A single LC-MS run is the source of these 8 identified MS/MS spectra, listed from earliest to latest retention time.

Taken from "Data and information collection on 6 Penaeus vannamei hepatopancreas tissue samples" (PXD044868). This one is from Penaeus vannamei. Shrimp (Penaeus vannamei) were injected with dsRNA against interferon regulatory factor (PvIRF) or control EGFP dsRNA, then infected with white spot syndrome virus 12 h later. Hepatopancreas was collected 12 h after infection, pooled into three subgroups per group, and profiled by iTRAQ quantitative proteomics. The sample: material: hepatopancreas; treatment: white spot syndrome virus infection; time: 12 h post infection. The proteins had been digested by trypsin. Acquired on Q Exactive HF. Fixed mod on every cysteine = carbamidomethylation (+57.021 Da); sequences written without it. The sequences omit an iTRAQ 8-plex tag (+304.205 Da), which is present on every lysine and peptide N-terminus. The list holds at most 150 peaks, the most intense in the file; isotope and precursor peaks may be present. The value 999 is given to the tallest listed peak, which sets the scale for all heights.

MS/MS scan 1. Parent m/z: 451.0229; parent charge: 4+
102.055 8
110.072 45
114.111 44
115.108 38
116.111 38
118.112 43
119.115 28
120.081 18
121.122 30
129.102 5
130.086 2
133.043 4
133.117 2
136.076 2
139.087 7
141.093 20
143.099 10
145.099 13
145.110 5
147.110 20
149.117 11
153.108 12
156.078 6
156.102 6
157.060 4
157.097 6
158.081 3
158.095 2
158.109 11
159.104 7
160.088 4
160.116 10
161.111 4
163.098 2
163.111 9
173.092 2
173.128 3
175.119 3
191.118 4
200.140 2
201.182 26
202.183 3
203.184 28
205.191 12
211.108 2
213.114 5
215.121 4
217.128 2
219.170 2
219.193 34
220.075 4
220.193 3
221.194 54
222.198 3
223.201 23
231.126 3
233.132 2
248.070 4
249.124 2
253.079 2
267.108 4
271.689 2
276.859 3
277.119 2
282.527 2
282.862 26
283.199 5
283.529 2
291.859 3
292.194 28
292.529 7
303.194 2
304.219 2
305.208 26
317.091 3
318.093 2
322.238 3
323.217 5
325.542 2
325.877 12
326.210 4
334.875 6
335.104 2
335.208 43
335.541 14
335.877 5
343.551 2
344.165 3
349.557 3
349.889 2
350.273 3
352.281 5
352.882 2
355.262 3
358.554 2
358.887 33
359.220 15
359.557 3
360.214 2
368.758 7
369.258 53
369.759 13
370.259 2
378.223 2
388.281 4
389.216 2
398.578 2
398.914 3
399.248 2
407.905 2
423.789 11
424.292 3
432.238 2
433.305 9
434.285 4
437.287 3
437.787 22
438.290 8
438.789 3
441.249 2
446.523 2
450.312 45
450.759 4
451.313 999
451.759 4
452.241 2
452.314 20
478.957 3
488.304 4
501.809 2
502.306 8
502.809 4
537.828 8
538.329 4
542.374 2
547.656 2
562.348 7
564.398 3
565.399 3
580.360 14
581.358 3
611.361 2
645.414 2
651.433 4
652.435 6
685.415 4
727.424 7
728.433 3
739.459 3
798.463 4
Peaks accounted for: 580.360 y2 +EK, 727.424 y3 +F, 798.463 y4 +A, 369.258 b1++ +K, 437.787 b2++ +H, 292.194 b2+++, 502.306 b3++ +E, 335.208 b3+++, 537.828 b4++ +A, 358.887 b4+++, 611.361 b5++ +F, 407.905 b5+++, 433.305 y1-H2O, 434.285 y1-NH3, 562.348 y2-H2O, 446.523 prec-H2O++++, 102.055 immonium E, 110.072 immonium H, 114.111 tag reporter, 115.108 tag reporter, 116.111 tag reporter, 118.112 tag reporter, 119.115 tag reporter, 121.122 tag reporter, 292.529 b2+++ M+1, 335.541 b3+++ M+1, 335.877 b3+++ M+2, 359.220 b4+++ M+1, 359.557 b4+++ M+2, 369.759 b1++ M+1, 370.259 b1++ M+2, 438.290 b2++ M+1, 438.789 b2++ M+2, 502.809 b3++ M+1, 538.329 b4++ M+1, 728.433 y3 M+1
Top hit: KHEAFEK [good, 95%]
PTMs: only the fixed ones
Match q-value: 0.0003
Protein's organism: Penaeus vannamei
Observed mass: 1800.062 Da

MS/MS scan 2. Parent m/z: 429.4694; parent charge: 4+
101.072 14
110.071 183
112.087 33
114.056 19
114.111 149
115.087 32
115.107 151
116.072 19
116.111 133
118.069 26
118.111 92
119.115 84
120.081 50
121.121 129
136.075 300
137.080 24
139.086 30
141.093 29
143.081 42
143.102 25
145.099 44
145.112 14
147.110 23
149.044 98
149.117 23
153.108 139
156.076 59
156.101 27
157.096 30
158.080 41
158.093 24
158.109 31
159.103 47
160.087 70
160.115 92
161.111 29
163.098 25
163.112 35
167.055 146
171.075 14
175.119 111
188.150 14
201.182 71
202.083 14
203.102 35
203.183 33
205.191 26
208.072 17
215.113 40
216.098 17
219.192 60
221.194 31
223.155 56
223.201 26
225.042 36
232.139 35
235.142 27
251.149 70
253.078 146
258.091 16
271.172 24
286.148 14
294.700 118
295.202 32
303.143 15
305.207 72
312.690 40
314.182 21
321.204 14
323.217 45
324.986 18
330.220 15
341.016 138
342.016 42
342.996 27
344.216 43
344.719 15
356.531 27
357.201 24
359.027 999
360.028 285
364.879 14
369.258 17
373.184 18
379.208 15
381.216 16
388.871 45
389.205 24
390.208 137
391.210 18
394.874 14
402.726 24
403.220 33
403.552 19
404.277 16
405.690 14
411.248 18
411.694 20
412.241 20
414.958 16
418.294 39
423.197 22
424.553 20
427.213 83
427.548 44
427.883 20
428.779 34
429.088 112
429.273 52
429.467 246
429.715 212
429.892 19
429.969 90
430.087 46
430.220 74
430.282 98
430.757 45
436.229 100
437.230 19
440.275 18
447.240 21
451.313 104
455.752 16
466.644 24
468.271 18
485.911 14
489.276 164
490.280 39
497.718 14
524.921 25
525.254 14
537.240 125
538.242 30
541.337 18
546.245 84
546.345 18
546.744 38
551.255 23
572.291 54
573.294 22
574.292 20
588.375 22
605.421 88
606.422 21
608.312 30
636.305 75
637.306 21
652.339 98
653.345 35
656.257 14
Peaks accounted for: 175.119 y1 +R, 232.139 y2 +G, 379.208 y3 +F, 436.229 y4 +G, 551.255 y5 +D, 411.694 y7++ +RD, 497.718 y9++ +GD, 546.245 y10++ +P, 468.271 b1 +Y, 312.690 b2++ +R, 447.240 b5++ +PGD, 388.871 b7+++ +RD, 427.213 b8+++ +D, 158.093 y1-NH3, 215.113 y2-NH3, 537.240 y10-H2O++, 381.216 b4-NH3++, 440.275 a1, 429.467 prec++++, 572.291 prec+++, 112.087 immonium R-NH3, 136.075 immonium Y, 114.111 tag reporter, 115.107 tag reporter, 116.111 tag reporter, 118.111 tag reporter, 119.115 tag reporter, 121.121 tag reporter, 137.080 immonium Y M+1, 389.205 b7+++ M+1, 427.548 b8+++ M+1, 427.883 b8+++ M+2, 429.715 prec++++ M+1, 429.969 prec++++ M+2, 430.220 prec++++ M+3, 437.230 y4 M+1, 546.744 y10++ M+1
Top hit: YRPGDRDDGFGR [firm, 99%]
PTMs: only the fixed ones
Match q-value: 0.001
Protein's organism: Penaeus vannamei
Observed mass: 1713.848 Da

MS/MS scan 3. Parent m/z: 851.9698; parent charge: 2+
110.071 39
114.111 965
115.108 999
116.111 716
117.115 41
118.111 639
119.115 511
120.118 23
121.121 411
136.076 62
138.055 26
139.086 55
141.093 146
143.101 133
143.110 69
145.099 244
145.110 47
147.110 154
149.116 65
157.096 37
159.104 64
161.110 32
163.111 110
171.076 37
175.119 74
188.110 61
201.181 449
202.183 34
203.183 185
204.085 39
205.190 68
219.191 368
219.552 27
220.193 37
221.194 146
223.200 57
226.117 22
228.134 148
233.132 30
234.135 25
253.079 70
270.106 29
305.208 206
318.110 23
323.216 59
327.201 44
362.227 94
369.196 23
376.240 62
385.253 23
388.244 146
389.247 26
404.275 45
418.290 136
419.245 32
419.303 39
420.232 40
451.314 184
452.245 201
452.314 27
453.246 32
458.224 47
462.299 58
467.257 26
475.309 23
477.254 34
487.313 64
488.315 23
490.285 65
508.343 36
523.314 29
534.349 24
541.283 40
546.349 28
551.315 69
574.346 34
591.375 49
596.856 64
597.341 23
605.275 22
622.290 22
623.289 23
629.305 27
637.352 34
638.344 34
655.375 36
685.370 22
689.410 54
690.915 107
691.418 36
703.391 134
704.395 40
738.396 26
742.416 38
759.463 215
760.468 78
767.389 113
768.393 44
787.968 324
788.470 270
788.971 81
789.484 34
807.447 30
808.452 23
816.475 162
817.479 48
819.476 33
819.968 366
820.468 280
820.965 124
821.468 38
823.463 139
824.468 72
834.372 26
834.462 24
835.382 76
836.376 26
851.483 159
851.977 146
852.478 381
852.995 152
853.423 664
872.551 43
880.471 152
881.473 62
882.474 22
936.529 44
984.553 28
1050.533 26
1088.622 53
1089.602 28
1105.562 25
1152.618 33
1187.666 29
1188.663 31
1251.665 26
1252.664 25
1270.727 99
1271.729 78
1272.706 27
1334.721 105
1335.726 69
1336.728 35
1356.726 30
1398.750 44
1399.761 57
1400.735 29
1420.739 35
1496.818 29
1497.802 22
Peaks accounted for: 451.314 y1 +K, 655.375 y3 +GM[Oxidation], 823.463 y5 +PA, 936.529 y6 +L, 1152.618 y8 +SE, 1251.665 y9 +V, 452.245 b1 +M[Oxidation], 551.315 b2 +V, 638.344 b3 +S, 767.389 b4 +E, 880.471 b5 +L, 534.349 y2-CH4SO, 591.375 y3-CH4SO, 759.463 y5-CH4SO, 872.551 y6-CH4SO, 1088.622 y8-CH4SO, 487.313 b2-CH4SO, 574.346 b3-CH4SO, 703.391 b4-CH4SO, 816.475 b5-CH4SO, 523.314 a2, 852.478 a5, 819.968 prec-CH4SO++, 114.111 tag reporter, 115.108 tag reporter, 116.111 tag reporter, 117.115 tag reporter, 118.111 tag reporter, 119.115 tag reporter, 120.118 tag reporter, 121.121 tag reporter, 452.314 y1 M+1, 453.246 b1 M+1, 488.315 b2-CH4SO M+1, 704.395 b4-CH4SO M+1, 760.468 y5-CH4SO M+1, 768.393 b4 M+1, 817.479 b5-CH4SO M+1, 820.468 prec-CH4SO++ M+1, 820.965 prec-CH4SO++ M+2, 821.468 prec-CH4SO++ M+3, 824.468 y5 M+1, 881.473 b5 M+1, 882.474 b5 M+2, 1252.664 y9 M+1
Top hit: M[Oxidation]VSELPAGM[Oxidation]K [good, 90%]
PTMs: oxidation on M1 and oxidation on M9
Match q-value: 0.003
Protein's organism: Penaeus vannamei
Observed mass: 1701.925 Da

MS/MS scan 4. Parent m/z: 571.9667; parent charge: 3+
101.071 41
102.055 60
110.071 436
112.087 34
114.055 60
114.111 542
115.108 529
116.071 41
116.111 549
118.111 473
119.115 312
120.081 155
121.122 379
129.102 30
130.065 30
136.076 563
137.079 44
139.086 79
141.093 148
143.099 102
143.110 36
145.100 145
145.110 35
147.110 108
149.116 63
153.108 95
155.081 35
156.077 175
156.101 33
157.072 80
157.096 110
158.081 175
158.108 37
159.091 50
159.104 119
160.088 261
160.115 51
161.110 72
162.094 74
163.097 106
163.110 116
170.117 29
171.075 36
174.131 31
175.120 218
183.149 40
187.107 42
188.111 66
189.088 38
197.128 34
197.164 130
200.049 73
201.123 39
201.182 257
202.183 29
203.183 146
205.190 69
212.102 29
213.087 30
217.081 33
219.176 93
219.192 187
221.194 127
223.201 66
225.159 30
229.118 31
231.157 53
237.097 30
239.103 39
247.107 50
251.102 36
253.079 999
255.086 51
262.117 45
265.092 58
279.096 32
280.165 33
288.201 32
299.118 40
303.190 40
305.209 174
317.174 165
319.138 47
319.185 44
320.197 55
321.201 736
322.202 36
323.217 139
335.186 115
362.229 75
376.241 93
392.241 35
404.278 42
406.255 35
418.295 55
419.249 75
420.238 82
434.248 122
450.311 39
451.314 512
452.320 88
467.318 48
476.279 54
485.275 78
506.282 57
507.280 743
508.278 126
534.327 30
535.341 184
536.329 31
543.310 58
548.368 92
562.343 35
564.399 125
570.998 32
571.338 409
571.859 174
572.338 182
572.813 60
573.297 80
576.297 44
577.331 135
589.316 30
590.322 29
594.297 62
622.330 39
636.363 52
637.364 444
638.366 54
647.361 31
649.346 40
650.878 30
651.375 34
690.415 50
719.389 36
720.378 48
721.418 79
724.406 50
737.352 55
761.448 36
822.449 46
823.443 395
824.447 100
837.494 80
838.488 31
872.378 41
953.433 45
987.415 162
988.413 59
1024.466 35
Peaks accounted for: 451.314 y1 +K, 564.399 y2 +L, 420.238 b1 +D, 594.297 b3 +SS, 872.378 b5 +YD, 987.415 b6 +D, 576.297 b3-H2O, 392.241 a1, 136.076 immonium Y, 305.209 tag ion, 114.111 tag reporter, 115.108 tag reporter, 116.111 tag reporter, 118.111 tag reporter, 119.115 tag reporter, 121.122 tag reporter, 137.079 immonium Y M+1, 452.320 y1 M+1, 988.413 b6 M+1
Top hit: DSSYDDYLK [good, 85%]; or another sequence or form [speculative, 15%]
PTMs: only the fixed ones
Observed mass: 1712.878 Da

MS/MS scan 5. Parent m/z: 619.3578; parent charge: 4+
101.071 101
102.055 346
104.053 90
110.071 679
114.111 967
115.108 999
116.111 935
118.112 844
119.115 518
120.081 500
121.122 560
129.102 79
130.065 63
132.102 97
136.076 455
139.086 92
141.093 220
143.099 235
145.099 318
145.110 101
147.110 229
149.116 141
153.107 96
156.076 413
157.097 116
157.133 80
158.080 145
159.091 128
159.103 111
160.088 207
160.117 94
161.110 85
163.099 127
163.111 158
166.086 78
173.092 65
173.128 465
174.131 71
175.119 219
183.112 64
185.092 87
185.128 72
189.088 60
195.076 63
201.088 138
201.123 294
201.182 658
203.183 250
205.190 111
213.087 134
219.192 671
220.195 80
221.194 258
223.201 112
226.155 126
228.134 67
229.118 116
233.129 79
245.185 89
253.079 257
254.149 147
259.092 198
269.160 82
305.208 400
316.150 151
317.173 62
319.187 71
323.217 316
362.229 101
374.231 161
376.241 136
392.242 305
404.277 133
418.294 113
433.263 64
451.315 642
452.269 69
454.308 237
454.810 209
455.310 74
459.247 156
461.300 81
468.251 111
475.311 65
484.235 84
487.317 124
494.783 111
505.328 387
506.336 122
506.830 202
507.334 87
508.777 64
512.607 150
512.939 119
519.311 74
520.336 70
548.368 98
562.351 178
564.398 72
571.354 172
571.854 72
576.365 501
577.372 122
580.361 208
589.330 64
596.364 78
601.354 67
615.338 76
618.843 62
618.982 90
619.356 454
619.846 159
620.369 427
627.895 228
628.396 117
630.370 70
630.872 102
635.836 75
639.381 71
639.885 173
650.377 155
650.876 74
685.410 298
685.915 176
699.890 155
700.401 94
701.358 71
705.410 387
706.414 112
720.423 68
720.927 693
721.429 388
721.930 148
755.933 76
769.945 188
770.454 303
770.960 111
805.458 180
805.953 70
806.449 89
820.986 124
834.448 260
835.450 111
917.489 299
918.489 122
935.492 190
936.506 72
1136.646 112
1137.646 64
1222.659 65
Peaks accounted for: 451.315 y1 +K, 580.361 y2 +E, 506.830 y3++ +K, 571.354 y4++ +E, 627.895 y5++ +L, 685.410 y6++ +D, 720.927 y7++ +A, 770.454 y8++ +V, 820.986 y9++ +T, 392.242 b1 +S, 505.328 b2 +I, 576.365 b3 +A, 705.410 b4 +E, 834.448 b5 +E, 935.492 b6 +T, 562.351 y2-H2O, 487.317 b2-H2O, 917.489 b6-H2O, 548.368 a3, 806.449 a5, 619.356 prec++++, 102.055 immonium E, 114.111 tag reporter, 115.108 tag reporter, 116.111 tag reporter, 118.112 tag reporter, 119.115 tag reporter, 121.122 tag reporter, 506.336 b2 M+1, 507.334 y3++ M+1, 571.854 y4++ M+1, 577.372 b3 M+1, 628.396 y5++ M+1, 685.915 y6++ M+1, 706.414 b4 M+1, 721.429 y7++ M+1, 721.930 y7++ M+2, 770.960 y8++ M+1, 835.450 b5 M+1, 918.489 b6-H2O M+1
Top hit: SIAEETVADLEKEK [firm, 99%]
PTMs: only the fixed ones
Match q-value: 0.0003
Protein's organism: Penaeus vannamei
Observed mass: 2473.402 Da

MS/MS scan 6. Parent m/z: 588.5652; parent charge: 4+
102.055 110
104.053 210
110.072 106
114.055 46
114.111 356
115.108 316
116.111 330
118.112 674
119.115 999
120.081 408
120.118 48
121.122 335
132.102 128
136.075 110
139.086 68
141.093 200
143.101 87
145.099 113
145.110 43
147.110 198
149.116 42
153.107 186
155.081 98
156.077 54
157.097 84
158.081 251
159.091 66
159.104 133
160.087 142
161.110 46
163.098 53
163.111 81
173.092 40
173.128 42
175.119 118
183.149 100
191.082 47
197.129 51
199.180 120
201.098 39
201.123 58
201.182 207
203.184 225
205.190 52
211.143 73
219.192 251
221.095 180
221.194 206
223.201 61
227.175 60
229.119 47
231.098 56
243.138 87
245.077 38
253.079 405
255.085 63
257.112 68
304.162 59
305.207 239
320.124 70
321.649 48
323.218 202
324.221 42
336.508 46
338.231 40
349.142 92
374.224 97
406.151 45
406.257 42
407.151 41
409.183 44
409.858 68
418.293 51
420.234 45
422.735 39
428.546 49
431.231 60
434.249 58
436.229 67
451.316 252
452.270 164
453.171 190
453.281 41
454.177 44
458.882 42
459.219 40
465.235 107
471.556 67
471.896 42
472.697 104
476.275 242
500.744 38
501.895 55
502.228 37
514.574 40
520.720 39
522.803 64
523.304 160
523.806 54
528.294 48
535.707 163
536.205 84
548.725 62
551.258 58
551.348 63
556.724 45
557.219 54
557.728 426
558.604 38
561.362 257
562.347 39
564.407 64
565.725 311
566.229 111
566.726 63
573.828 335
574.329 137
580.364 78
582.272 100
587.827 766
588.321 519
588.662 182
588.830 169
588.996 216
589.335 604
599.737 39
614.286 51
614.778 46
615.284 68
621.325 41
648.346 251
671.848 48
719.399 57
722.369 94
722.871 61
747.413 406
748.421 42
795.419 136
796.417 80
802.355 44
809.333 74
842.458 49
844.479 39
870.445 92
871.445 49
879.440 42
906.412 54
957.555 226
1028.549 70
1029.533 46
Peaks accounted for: 175.119 y1 +R, 436.229 y3 +FN, 551.258 y4 +D, 809.333 y6 +EE, 621.325 y7++ +K, 671.848 y8++ +T, 722.369 y9++ +T, 551.348 b2 +FV, 795.419 b4 +ED, 102.055 immonium E, 114.111 tag reporter, 115.108 tag reporter, 116.111 tag reporter, 118.112 tag reporter, 119.115 tag reporter, 120.118 tag reporter, 121.122 tag reporter, 722.871 y9++ M+1, 796.417 b4 M+1
Top hit: FVEDITTKEEDFNR [good, 90%]
PTMs: only the fixed ones
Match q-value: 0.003
Protein's organism: Penaeus vannamei
Observed mass: 2350.232 Da

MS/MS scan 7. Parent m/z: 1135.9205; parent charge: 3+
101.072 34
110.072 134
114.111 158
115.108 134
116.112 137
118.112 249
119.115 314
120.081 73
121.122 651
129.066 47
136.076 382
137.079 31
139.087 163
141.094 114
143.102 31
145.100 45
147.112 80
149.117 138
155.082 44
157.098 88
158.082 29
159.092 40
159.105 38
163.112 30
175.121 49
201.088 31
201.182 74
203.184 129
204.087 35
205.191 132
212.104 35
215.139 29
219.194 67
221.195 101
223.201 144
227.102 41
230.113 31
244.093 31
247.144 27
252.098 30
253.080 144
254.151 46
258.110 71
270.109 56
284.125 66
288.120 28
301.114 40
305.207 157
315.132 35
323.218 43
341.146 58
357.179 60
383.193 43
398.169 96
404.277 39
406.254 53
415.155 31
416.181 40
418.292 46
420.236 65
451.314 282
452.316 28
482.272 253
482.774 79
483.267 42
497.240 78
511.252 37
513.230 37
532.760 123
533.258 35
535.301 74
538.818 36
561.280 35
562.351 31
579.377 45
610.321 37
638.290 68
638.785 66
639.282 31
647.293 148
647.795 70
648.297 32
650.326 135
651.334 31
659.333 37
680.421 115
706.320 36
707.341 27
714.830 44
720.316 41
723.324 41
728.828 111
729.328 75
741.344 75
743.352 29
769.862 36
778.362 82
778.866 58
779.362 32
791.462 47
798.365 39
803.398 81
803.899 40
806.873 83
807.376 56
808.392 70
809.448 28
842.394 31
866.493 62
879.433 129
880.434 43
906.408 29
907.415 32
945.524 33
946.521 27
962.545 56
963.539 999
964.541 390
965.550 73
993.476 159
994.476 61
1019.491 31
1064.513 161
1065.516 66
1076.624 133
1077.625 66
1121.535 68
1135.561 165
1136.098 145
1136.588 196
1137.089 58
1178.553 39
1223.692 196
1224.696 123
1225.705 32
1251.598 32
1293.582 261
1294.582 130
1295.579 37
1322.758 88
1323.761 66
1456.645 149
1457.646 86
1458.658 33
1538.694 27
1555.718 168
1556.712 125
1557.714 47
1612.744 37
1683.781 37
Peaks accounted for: 451.314 y1 +K, 579.377 y2 +Q, 680.421 y3 +T, 866.493 y5 +GE, 963.539 y6 +P, 482.272 y6++, 1076.624 y7 +L, 538.818 y7++, 1223.692 y8 +F, 1322.758 y9 +V, 406.254 b1 +T, 535.301 b2 +E, 650.326 b3 +D, 707.341 b4 +G, 808.392 b5 +T, 879.433 b6 +A, 993.476 b7 +N, 1064.513 b8 +A, 1121.535 b9 +G, 1178.553 b10 +G, 1293.582 b11 +D, 1456.645 b12 +Y, 1555.718 b13 +V, 1612.744 b14 +G, 1683.781 b15 +A, 562.351 y2-NH3, 791.462 y4-H2O, 945.524 y6-H2O, 1538.694 b13-NH3, 129.066 internal AG, 155.082 internal PG, 157.098 internal VG, 201.088 internal AE, 212.104 internal TQ-H2O, 215.139 internal TL, 230.113 internal TQ, 247.144 internal VF, 270.109 internal EGT-H2O, 284.125 internal PGE, 288.120 internal EGT, 301.114 internal AGGD, 315.132 internal GAEG, 357.179 internal VGAE, 513.230 internal PGETQ, 101.072 immonium Q, 136.076 immonium Y, 114.111 tag reporter, 115.108 tag reporter, 116.112 tag reporter, 118.112 tag reporter, 119.115 tag reporter, 121.122 tag reporter, 137.079 immonium Y M+1, 452.316 y1 M+1, 482.774 y6++ M+1, 651.334 b3 M+1, 880.434 b6 M+1, 946.521 y6-H2O M+1, 964.541 y6 M+1, 965.550 y6 M+2, 994.476 b7 M+1, 1065.516 b8 M+1, 1077.625 y7 M+1, 1224.696 y8 M+1, 1225.705 y8 M+2, 1294.582 b11 M+1, 1295.579 b11 M+2, 1323.761 y9 M+1, 1457.646 b12 M+1, 1458.658 b12 M+2, 1556.712 b13 M+1, 1557.714 b13 M+2
Top hit: TEDGTANAGGDYVGAEGTLVFLPGETQK [firm, 99%]
PTMs: only the fixed ones
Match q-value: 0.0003
Protein's organism: Penaeus vannamei
Observed mass: 3404.740 Da

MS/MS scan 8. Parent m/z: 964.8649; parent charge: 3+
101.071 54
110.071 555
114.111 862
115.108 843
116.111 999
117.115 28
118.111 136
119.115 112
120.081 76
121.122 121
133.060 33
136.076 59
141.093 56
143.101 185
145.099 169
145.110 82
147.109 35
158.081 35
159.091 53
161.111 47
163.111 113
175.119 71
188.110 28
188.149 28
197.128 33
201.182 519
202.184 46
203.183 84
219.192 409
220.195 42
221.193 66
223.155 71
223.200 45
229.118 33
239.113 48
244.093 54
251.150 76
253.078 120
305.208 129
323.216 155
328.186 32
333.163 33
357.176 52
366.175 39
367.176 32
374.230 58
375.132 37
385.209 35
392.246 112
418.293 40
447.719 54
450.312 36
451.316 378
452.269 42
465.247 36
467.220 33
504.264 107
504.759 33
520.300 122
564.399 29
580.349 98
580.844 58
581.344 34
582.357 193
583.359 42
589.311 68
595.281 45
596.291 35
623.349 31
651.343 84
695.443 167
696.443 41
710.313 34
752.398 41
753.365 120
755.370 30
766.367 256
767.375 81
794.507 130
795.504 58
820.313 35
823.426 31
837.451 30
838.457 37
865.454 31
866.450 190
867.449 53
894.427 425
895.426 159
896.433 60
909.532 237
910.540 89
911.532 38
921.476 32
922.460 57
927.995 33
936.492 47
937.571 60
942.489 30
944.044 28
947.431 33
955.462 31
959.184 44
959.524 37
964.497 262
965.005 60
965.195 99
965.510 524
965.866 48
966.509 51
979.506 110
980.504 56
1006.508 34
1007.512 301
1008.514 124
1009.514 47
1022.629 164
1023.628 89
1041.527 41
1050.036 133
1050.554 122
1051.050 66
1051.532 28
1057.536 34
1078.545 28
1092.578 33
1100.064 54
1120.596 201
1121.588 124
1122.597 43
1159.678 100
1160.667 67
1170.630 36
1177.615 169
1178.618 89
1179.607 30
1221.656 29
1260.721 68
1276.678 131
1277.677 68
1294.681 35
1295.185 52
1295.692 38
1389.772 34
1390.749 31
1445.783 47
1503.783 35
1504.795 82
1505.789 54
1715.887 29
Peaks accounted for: 451.316 y1 +K, 582.357 y2 +M, 695.443 y3 +L, 794.507 y4 +V, 909.532 y5 +D, 1022.629 y6 +L, 1159.678 y7 +H, 580.349 y7++, 1260.721 y8 +T, 752.398 y10++ +DQ, 392.246 b1 +S, 520.300 b2 +Q, 651.343 b3 +M, 766.367 b4 +D, 894.427 b5 +Q, 1007.512 b6 +I, 1120.596 b7 +I, 1177.615 b8 +G, 1276.678 b9 +V, 1389.772 b10 +L, 1504.795 b11 +D, 1050.036 b16++, 1715.887 b13-H2O, 1041.527 b16-NH3++, 623.349 a3, 959.184 prec-NH3+++, 223.155 internal HL-CO, 229.118 internal LD, 239.113 internal TH, 244.093 internal DQ, 251.150 internal HL, 328.186 internal VLD, 357.176 internal DQI, 366.175 internal HLD, 375.132 internal QMD, 385.209 internal GVLD, 465.247 internal HLDV, 467.220 internal THLD, 101.071 immonium Q, 110.071 immonium H, 114.111 tag reporter, 115.108 tag reporter, 116.111 tag reporter, 117.115 tag reporter, 118.111 tag reporter, 119.115 tag reporter, 121.122 tag reporter, 583.359 y2 M+1, 696.443 y3 M+1, 767.375 b4 M+1, 795.504 y4 M+1, 895.426 b5 M+1, 896.433 b5 M+2, 910.540 y5 M+1, 959.524 prec-NH3+++ M+1, 1008.514 b6 M+1, 1009.514 b6 M+2, 1023.628 y6 M+1, 1178.618 b8 M+1, 1277.677 b9 M+1, 1505.789 b11 M+1
Top hit: SQMDQIIGVLDQTHLDVLMK [firm, 99%]
PTMs: only the fixed ones
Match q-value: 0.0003
Protein's organism: Penaeus vannamei
Observed mass: 2891.573 Da